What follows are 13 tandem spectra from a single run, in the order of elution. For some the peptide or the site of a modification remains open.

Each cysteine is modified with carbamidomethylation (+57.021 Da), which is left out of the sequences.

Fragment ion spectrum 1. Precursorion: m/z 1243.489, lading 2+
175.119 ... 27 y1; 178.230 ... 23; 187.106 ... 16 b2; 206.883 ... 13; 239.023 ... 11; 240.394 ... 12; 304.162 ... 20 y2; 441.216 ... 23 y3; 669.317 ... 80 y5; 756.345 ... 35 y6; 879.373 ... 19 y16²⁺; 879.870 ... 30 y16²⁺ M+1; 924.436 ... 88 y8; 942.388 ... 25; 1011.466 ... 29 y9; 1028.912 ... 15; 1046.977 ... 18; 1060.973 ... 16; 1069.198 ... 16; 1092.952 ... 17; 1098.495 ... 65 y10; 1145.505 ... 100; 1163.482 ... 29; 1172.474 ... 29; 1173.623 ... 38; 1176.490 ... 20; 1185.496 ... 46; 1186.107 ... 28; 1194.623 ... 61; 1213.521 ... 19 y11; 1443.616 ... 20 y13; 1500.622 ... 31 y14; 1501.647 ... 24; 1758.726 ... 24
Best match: VSTGDTS(+79.97)PCGTEDSSPASPMHER as its M+1 isotope, probability 45%; or VSTGDT(+79.97)SPCGTEDSSPASPMHER as its M+1 isotope, probability 25%; or VST(+79.97)GDTSPCGTEDSSPASPMHER as its M+1 isotope, probability 20%; or VS(+79.97)TGDTSPCGTEDSSPASPMHER as its M+1 isotope, probability 10%
The doubt is over which residue is modified.
Observed mass: 2484.963 Da (M+1 peak)

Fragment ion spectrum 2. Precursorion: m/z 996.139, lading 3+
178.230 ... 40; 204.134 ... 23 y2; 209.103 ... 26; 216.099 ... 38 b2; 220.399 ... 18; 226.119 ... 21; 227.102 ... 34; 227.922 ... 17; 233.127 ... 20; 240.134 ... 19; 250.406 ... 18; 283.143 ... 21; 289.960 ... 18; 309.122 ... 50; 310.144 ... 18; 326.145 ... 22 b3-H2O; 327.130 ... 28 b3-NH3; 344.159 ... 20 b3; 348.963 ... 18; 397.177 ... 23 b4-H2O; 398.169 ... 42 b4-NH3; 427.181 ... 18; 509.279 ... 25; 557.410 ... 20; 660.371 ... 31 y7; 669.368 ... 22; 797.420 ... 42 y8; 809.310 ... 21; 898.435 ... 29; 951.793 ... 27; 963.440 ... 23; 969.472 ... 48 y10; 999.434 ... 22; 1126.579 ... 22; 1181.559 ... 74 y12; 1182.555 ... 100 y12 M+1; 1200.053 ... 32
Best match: QSQAQS(+79.97)KPTTPEKAELPN(+0.98)GDHAQSGLGK as its M+1 isotope, probability 90%
PTMs: phosphorylation on S6 and deamidation on N18 | Molecular formula: C121H198N37O49P | Calculated monoisotopic mass: 2984.3877 Da | Matched intensity: 45% | Protein match: Brefeldin A-inhibited guanine nucleotide-exchange protein 2 (Arfgef2, A2A5R2) | Observed mass: 2985.395 Da (M+1 peak) | Stretches of unproven order: Q1-S2, A4-L16, P17-N18, G19-D20, A22-L26, G27-K28

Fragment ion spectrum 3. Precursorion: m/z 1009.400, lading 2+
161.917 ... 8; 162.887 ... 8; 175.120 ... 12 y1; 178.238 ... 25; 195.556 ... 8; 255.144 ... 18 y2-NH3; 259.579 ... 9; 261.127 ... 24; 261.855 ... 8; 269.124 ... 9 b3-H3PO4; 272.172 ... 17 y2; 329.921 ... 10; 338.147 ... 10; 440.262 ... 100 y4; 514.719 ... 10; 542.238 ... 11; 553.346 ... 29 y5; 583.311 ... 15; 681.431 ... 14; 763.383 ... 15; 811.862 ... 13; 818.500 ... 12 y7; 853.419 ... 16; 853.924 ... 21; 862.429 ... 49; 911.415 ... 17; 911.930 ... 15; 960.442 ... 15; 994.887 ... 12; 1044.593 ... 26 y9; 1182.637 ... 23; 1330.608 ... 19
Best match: AQS(+79.97)GT(+79.97)DSS(+79.97)PEHKIPAPR, probability 40%; or AQS(+79.97)GTDS(+79.97)S(+79.97)PEHKIPAPR, probability 30%; or AQSGT(+79.97)DS(+79.97)S(+79.97)PEHKIPAPR, probability 15%; or AQS(+79.97)GT(+79.97)DS(+79.97)SPEHKIPAPR, probability 10%
The doubt is over which residue is modified.
Protein match: Serine/arginine repetitive matrix protein 2 (Srrm2, Q8BTI8) | Observed mass: 2016.785 Da

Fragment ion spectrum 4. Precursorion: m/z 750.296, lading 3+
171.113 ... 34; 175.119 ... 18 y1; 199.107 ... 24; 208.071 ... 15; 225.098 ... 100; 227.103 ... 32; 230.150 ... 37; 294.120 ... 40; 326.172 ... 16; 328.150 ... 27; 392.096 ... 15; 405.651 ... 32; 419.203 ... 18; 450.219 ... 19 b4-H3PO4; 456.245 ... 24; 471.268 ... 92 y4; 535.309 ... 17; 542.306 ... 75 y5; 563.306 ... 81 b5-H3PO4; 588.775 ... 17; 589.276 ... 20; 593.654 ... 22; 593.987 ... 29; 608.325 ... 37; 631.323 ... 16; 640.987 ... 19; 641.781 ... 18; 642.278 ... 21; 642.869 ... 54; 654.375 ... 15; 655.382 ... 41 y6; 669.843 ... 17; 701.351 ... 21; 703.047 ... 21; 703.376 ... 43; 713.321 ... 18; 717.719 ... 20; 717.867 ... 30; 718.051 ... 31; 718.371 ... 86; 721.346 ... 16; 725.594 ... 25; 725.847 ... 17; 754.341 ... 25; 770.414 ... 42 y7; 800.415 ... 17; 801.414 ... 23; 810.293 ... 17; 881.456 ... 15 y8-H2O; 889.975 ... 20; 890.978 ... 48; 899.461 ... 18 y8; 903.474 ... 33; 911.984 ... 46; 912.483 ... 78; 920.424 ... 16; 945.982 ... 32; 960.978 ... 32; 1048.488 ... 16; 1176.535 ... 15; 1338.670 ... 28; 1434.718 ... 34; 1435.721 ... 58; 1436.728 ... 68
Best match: RHSS(+79.97)LPT(+79.97)ES(+79.97)DEDIAPAQR, probability 55%; or RHS(+79.97)SLPT(+79.97)ES(+79.97)DEDIAPAQR, probability 30%; or anything else, probability 15%
The doubt is over which residue is modified.
Protein match: AP-3 complex subunit delta-1 (Ap3d1, O54774) | Observed mass: 2247.866 Da

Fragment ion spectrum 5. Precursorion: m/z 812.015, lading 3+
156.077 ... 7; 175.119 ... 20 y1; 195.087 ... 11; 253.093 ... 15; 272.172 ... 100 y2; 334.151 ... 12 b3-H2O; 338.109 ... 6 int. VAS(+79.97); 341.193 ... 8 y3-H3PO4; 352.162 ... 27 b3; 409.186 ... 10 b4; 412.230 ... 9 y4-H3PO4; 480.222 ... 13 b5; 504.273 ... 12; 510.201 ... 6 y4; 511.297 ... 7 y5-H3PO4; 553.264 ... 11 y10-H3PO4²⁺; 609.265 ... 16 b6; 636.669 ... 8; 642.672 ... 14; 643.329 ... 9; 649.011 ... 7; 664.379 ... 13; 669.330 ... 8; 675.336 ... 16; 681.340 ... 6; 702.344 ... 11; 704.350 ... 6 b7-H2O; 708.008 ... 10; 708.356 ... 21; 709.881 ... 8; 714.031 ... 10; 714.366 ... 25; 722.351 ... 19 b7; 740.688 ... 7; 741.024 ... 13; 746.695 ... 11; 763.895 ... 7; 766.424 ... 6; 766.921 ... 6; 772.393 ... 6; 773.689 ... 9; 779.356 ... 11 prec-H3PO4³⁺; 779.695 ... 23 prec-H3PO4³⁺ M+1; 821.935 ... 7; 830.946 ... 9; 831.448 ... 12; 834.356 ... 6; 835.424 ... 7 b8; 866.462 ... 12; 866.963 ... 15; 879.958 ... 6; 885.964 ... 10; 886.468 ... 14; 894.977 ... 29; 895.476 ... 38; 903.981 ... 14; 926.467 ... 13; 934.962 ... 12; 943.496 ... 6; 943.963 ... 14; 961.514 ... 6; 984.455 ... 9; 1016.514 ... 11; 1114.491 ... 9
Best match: VDHGAEIITQS(+79.97)PS(+79.97)RSSVAS(+79.97)PR, probability 30%; or VDHGAEIITQS(+79.97)PSRSS(+79.97)VAS(+79.97)PR, probability 25%; or VDHGAEIITQS(+79.97)PSRS(+79.97)SVAS(+79.97)PR, probability 25%; or anything else, probability 20%
The doubt is over which residue is modified.
Protein match: Microtubule-associated protein 2 (Map2, P20357) | Observed mass: 2433.023 Da

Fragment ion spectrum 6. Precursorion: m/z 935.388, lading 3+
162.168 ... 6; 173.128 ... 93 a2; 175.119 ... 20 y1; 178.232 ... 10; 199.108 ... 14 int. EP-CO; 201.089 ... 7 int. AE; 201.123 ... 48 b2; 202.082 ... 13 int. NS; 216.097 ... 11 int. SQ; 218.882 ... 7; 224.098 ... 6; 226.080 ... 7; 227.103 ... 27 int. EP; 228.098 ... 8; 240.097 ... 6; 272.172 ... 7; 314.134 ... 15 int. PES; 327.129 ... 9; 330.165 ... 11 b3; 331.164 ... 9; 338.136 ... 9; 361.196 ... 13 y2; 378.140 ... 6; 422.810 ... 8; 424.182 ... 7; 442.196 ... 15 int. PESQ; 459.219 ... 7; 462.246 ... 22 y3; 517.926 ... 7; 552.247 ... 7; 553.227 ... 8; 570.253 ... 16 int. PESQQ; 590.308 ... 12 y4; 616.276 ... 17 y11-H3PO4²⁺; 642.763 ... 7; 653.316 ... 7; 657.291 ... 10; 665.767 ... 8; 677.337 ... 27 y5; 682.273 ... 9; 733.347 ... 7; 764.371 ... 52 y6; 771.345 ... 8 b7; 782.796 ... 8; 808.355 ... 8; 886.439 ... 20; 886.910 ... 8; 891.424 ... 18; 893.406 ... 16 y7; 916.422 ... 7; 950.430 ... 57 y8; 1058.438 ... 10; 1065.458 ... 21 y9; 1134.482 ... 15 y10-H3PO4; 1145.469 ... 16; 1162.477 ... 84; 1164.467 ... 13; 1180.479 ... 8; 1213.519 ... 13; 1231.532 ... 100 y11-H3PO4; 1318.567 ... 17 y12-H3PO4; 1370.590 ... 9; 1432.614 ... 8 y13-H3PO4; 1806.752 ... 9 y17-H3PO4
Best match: SLEPESQQSSAENSPS(+79.97)DGESSQTWR as its M+1 isotope, probability 99%
PTMs: phosphorylation on S16 | Molecular formula: C109H168N33O52P | Calculated monoisotopic mass: 2802.1254 Da | Matched intensity: 63% | Protein match: Protein HID1 (Hid1, Q8R1F6) | Observed mass: 2803.142 Da (M+1 peak) | Stretches of unproven order: S1-L2, P4-Q7, Q8-S16

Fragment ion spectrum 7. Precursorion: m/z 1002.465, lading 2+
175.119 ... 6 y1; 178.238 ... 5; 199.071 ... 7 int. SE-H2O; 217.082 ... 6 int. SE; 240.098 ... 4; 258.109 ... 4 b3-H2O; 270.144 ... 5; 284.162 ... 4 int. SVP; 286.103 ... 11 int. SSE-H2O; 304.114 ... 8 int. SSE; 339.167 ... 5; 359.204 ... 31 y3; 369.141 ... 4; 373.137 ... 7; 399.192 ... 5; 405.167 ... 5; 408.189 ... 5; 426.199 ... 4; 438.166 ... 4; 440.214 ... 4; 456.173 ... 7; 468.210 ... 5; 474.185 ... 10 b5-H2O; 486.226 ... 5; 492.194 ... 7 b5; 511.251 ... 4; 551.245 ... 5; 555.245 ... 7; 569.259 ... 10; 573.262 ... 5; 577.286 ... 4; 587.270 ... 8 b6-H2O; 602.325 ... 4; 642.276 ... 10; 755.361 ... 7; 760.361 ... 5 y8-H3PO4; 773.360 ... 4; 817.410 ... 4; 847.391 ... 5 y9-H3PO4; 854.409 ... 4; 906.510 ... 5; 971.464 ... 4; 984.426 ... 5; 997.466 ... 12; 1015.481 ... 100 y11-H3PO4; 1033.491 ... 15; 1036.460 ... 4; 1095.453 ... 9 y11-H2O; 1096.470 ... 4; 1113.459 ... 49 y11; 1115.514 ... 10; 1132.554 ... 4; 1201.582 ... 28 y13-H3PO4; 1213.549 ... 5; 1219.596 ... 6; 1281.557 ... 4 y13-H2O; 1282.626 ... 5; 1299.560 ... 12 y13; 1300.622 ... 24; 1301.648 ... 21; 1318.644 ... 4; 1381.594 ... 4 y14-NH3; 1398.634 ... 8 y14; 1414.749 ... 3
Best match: TSSESIVSVPASSTSGS(+79.97)PSR as its M+1 isotope, probability 50%; or TSSESIVSVPASS(+79.97)TSGSPSR as its M+1 isotope, probability 15%; or TSSESIVSVPASSTS(+79.97)GSPSR as its M+1 isotope, probability 10%; or TSSESIVSVPASST(+79.97)SGSPSR as its M+1 isotope, probability 10%; or anything else, probability 15%
The doubt is over which residue is modified.
Protein match: Actin-binding LIM protein 2 (Ablim2, Q8BL65) | Observed mass: 2002.915 Da (M+1 peak)

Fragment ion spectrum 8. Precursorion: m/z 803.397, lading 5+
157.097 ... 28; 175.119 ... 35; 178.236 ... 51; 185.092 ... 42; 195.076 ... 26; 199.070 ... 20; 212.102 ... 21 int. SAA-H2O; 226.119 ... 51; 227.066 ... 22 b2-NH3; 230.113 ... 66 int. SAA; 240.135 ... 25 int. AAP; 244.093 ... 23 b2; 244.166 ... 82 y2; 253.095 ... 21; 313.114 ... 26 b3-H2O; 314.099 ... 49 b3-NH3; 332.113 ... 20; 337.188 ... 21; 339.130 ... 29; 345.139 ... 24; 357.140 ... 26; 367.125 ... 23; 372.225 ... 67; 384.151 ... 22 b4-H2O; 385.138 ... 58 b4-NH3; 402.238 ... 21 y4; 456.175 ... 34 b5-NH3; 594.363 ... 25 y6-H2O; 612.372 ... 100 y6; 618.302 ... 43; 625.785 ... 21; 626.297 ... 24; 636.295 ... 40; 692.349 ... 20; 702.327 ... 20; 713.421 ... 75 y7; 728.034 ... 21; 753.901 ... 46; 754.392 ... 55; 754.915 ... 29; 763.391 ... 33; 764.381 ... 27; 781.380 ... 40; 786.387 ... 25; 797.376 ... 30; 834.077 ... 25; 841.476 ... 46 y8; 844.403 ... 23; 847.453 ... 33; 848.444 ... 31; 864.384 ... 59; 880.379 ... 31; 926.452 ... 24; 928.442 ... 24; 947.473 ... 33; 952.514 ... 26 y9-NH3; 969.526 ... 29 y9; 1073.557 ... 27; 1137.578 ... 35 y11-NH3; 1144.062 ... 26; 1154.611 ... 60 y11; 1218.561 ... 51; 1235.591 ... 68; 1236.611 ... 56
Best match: ENSAAPS(+79.97)PGRPQSASPAKEEQKSETLVNAQQTPLGTPK as its M+2 isotope, probability 40%; or ENSAAPSPGRPQSAS(+79.97)PAKEEQKSETLVNAQQTPLGTPK as its M+2 isotope, probability 10%; or ENSAAPSPGRPQS(+79.97)ASPAKEEQKSETLVNAQQTPLGTPK as its M+2 isotope, probability 5%; or anything else, probability 45%
The doubt is over which residue is modified.
Observed mass: 4011.949 Da (M+2 peak)

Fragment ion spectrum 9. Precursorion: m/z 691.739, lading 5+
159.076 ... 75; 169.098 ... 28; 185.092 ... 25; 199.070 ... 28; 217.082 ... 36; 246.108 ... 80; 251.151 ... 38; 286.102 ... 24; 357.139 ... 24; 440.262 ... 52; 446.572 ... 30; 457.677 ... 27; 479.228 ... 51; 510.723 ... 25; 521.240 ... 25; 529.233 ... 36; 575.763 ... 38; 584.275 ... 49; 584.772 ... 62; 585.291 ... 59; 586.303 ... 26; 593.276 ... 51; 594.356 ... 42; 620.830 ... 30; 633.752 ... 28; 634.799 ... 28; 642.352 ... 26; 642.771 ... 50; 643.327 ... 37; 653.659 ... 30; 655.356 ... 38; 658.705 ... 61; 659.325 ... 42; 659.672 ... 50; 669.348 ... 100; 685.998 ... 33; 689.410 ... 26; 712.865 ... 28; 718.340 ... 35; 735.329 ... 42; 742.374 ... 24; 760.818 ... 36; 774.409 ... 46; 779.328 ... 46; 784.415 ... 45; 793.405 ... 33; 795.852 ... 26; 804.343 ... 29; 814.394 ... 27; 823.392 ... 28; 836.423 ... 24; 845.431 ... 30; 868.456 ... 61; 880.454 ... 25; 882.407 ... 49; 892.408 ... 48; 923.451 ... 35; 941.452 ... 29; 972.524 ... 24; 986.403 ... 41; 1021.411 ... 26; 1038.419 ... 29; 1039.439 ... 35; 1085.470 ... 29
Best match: unidentified
Observed mass: 3453.659 Da

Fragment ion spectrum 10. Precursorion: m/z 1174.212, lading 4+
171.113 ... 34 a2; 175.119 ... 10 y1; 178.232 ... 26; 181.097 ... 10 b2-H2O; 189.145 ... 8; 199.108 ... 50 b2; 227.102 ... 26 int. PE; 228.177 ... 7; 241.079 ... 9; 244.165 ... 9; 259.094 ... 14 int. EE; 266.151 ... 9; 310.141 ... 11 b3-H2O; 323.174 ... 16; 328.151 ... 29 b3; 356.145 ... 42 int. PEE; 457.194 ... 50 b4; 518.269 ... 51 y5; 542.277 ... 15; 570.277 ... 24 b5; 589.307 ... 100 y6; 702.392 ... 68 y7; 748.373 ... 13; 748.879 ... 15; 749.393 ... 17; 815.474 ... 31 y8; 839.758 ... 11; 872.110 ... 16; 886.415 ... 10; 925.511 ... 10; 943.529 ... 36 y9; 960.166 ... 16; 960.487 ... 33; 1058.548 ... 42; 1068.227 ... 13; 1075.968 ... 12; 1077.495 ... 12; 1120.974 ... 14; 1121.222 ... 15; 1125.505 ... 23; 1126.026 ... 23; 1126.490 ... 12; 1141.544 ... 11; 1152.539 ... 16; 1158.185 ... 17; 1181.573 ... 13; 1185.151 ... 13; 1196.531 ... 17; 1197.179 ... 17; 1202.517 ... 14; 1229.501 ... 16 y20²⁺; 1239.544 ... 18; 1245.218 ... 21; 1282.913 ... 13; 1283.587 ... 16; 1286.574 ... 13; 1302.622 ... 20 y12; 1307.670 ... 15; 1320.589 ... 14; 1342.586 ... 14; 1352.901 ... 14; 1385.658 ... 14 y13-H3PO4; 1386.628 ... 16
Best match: TPEELEDDS(+79.97)DFEQEDYDVRS(+79.97)RTS(+79.97)VQT(+79.97)EDDQLIAGQSAR, probability 10%; or TPEELEDDS(+79.97)DFEQEDY(+79.97)DVRSRTS(+79.97)VQT(+79.97)EDDQLIAGQSAR, probability 10%; or TPEELEDDS(+79.97)DFEQEDY(+79.97)DVRS(+79.97)RTSVQT(+79.97)EDDQLIAGQSAR, probability 10%; or TPEELEDDS(+79.97)DFEQEDY(+79.97)DVRS(+79.97)RTS(+79.97)VQTEDDQLIAGQSAR, probability 5%; or anything else, probability 65%
The doubt is over which residue is modified.
Observed mass: 4692.819 Da

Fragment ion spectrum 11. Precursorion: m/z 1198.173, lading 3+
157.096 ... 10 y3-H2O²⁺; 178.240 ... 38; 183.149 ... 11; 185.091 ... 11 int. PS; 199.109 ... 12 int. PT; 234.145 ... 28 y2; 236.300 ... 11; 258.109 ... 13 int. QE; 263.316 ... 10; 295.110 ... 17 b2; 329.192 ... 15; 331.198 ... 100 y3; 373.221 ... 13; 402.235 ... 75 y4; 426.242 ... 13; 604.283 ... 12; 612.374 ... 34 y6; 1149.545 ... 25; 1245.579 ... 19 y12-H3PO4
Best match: YMAENPTAGVVQEEEEDNLEYDS(+79.97)DGNPIAPSK as its M+1 isotope, probability 55%; or anything else, probability 45%
Observed mass: 3591.497 Da (M+1 peak)

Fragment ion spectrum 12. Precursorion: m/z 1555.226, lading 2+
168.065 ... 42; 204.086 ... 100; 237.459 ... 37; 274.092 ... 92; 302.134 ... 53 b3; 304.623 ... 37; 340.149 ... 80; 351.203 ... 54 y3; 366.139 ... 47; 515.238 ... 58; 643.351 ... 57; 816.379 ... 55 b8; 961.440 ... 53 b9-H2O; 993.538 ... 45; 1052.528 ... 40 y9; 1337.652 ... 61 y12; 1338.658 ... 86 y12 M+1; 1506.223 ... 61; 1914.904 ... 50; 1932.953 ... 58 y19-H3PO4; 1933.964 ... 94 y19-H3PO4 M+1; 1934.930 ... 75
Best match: TEATQGLDYVPSAGTIS(+79.97)PTSSLEEDKGFK as its M+1 isotope, probability 50%; or TEATQGLDYVPSAGT(+79.97)ISPTSSLEEDKGFK as its M+1 isotope, probability 5%; or anything else, probability 45%
The doubt is over which residue is modified.
Observed mass: 3108.437 Da (M+1 peak)

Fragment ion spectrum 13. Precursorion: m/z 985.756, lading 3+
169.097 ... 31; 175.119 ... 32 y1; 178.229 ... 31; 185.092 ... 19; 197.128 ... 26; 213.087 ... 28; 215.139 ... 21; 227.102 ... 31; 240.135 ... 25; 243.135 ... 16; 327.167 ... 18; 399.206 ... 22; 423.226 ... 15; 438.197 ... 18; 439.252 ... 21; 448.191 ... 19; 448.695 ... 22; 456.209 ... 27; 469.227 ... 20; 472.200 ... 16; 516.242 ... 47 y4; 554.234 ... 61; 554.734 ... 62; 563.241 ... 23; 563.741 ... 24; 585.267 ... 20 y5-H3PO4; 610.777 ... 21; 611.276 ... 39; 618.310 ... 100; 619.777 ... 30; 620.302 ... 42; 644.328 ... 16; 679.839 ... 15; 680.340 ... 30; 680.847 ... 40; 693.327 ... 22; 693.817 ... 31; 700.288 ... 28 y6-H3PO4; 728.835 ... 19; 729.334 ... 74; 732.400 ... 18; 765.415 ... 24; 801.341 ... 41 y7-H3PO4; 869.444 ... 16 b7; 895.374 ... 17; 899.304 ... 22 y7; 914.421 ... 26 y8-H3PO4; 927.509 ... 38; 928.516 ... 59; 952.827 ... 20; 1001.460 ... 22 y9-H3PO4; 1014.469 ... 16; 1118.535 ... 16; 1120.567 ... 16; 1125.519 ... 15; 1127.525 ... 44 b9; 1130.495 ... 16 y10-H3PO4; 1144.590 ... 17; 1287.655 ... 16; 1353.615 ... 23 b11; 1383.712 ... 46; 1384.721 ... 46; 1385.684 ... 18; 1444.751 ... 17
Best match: KTTLYFDEEPELEMESLTDS(+79.97)PEDR as its M+1 isotope, probability 90%
PTMs: phosphorylation on S20 | Molecular formula: C123H189N28O52PS | Calculated monoisotopic mass: 2953.2464 Da | Matched intensity: 19% | Protein match: Protein piccolo (Pclo, Q9QYX7) | Observed mass: 2954.246 Da (M+1 peak) | Stretches of unproven order: K1-D7, P10-E11, L12-L17, T18-S20, P21-D23

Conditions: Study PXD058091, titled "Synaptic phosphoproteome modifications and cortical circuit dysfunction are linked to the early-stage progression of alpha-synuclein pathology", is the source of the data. Species sampled: Mus musculus. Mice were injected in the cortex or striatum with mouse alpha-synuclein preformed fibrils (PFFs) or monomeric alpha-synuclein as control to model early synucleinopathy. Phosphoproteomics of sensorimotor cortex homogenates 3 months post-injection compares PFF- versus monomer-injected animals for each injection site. The sample: strain: C57; material: sensorimotor cortex homogenate; treatment: monomeric alpha-synuclein (control); time: 3 months post-injection; extract: phosphopeptide enrichment (PolyMAC). Digestion of the proteins employed trypsin. The spectra come from Orbitrap Fusion Lumos, and fragmentation was by HCD.